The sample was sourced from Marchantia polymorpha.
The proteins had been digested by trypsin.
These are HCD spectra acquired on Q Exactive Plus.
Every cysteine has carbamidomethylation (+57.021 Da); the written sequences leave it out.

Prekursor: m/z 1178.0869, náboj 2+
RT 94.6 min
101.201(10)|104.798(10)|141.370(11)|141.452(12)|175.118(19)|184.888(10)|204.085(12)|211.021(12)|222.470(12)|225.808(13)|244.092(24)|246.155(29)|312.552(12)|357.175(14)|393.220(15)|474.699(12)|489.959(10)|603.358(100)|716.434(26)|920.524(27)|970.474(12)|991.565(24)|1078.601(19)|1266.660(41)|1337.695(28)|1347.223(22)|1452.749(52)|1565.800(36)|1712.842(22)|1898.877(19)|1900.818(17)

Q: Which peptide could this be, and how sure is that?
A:
1) DQLTGQM(+15.99)IDASTSAGFLPLFAR | 99%

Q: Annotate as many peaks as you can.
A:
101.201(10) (?)|104.798(10) (?)|141.370(11) (?)|141.452(12) (?)|175.118(19) (y1)|184.888(10) (?)|204.085(12) (?)|211.021(12) (?)|222.470(12) (?)|225.808(13) (?)|244.092(24) (b2)|246.155(29) (y2)|312.552(12) (?)|357.175(14) (b3)|393.220(15) (y3)|474.699(12) (?)|489.959(10) (?)|603.358(100) (y5)|716.434(26) (y6)|920.524(27) (y8)|970.474(12) (?)|991.565(24) (y9)|1078.601(19) (y10)|1266.660(41) (y12)|1337.695(28) (y13)|1347.223(22) (?)|1452.749(52) (y14)|1565.800(36) (y15)|1712.842(22) (y16)|1898.877(19) (?)|1900.818(17) (?)

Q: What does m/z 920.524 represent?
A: Ion y8 is the peak at m/z 920.524: the last 8 residues (GFLPLFAR), charge 1+.

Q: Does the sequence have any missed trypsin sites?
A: No missed cleavages.

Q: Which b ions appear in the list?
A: b2 and b3.